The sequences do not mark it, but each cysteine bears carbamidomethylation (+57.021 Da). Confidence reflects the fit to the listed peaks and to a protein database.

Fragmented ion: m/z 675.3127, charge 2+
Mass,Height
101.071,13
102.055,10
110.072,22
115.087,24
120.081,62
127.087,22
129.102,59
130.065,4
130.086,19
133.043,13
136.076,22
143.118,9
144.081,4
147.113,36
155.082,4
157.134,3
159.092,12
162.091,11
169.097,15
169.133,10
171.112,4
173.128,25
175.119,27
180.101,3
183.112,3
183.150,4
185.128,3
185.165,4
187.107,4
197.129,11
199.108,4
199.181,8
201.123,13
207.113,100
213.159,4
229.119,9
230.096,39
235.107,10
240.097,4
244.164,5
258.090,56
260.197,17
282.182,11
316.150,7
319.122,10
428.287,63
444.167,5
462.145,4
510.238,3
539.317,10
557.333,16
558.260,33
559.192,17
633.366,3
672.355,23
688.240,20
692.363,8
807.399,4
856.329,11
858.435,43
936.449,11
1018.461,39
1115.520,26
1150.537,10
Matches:
- SFPCWDEPALK (near certain, 99%)
PTMs: only the fixed ones | Formula: C62H88N14O18S | Calculated mass: 1348.6122 Da | Error: -1.0 ppm | Share of listed intensity explained: 67% | Bond coverage: 8 of 10 | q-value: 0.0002 | From protein: Aminopeptidase (DPMN_188354, A0A9D4DQQ9) | Location: 226-236 | Measured neutral mass: 1348.611 Da
Annotated peaks: imm E at 102.055 | imm F at 120.081 | y1-H2O+ at 129.102 | y1-NH3+ at 130.086 | imm C(cam) at 133.043 | y1+ at 147.113 | AL-CO internal at 157.134 | imm W at 159.092 | PA internal at 169.097 | AL internal at 185.128 | a2+ at 207.113 | PC-CO internal at 230.096 | b2+ at 235.107 | PC internal at 258.090 | y2+ at 260.197 | PAL internal at 282.182 | y4+ at 428.287 | PCW internal at 444.167 | CWD internal at 462.145 | y5-H2O+ at 539.317 | y5+ at 557.333 | y9++ at 558.260 | y6+ at 672.355 | PCWDE internal at 688.240 | y7+ at 858.435 | y8+ at 1018.461 | y9+ at 1115.520

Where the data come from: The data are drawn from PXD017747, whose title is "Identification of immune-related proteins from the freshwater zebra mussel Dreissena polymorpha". The sample derives from Dreissena polymorpha. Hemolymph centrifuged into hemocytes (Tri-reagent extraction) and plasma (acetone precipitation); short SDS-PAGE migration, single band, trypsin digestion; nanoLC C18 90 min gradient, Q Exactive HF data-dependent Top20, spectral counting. Proteolysis was carried out with trypsin. The data come from Q Exactive HF.